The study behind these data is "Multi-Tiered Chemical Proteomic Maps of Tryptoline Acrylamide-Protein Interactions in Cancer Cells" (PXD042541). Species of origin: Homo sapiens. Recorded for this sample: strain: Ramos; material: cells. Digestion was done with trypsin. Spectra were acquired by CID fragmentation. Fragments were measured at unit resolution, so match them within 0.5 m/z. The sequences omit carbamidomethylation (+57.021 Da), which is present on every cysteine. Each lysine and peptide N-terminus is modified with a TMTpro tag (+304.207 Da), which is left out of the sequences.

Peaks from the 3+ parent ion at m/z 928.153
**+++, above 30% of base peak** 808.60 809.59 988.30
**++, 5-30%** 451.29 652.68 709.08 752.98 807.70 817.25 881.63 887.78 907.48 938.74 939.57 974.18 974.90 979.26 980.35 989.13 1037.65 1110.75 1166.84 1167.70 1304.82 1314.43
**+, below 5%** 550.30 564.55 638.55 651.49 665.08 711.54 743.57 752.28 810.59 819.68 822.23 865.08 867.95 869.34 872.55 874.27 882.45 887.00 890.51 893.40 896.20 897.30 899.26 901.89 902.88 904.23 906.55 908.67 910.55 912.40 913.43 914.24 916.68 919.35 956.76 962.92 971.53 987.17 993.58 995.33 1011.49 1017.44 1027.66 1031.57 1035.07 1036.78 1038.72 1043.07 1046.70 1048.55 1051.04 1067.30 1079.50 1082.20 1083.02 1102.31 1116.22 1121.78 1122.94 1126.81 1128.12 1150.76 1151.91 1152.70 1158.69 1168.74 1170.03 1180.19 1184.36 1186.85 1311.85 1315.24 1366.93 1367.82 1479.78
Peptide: SGTWWDEHLSEENVPFIK
Assignment confidence: almost certain
Modifications: only the fixed ones
Elemental formula: C116[13C]14H190N26[15N]4O37
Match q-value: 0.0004
Species: Homo sapiens
Annotation: 451.29 y1; 564.55 y2; 711.54 y3; 808.60 y4; 907.48 y5; 1150.76 y7; 1366.93 y9; 550.30 b3; 1037.65 b6; 652.68 b8(2+); 709.08 b9(2+); 817.25 b11(2+); 881.63 b12(2+); 938.74 b13(2+); 988.30 b14(2+); 1166.84 b17(2+); 809.59 y4 13C; 908.67 y5 13C; 1038.72 b6 13C; 1151.91 y7 13C